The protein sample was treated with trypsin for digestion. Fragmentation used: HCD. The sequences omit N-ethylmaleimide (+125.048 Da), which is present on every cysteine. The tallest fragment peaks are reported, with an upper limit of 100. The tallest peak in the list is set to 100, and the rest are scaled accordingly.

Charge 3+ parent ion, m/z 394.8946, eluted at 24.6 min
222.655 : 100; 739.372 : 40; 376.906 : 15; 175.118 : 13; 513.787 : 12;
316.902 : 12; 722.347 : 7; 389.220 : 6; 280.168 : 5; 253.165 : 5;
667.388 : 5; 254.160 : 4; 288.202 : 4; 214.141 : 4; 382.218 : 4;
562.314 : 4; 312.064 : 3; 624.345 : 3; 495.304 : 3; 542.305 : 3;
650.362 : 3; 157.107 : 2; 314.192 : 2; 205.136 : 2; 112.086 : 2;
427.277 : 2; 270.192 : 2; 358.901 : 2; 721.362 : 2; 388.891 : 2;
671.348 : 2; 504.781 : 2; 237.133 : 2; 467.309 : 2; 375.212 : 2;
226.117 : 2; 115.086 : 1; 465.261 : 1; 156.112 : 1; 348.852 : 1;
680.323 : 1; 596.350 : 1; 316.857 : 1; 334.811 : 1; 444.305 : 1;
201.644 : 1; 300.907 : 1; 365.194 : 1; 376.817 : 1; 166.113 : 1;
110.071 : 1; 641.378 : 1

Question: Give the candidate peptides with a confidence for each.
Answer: {"RPQLEDLRR": "almost certain"}

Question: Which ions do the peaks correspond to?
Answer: immonium R-NH3 112.086; y1-H2O 157.107; y2^2+ 166.113; y1 175.118; y3-NH3^2+ 214.141; y3^2+ 222.655; int. PQ 226.117; b2-NH3 237.133; b2 254.160; int. LR 270.192; y4^2+ 280.168; y2-NH3 314.192; b3-NH3 365.194; b3 382.218; parent-H2O^3+ 388.891; parent-NH3^3+ 389.220; y3-NH3 427.277; y3 444.305; y7^2+ 465.261; a4 467.309; b4 495.304; b8^2+ 504.781; y8^2+ 513.787; y4-NH3 542.305; a5 596.350; b5 624.345; y5-NH3 671.348; b6-H2O 721.362; b6-NH3 722.347; b6 739.372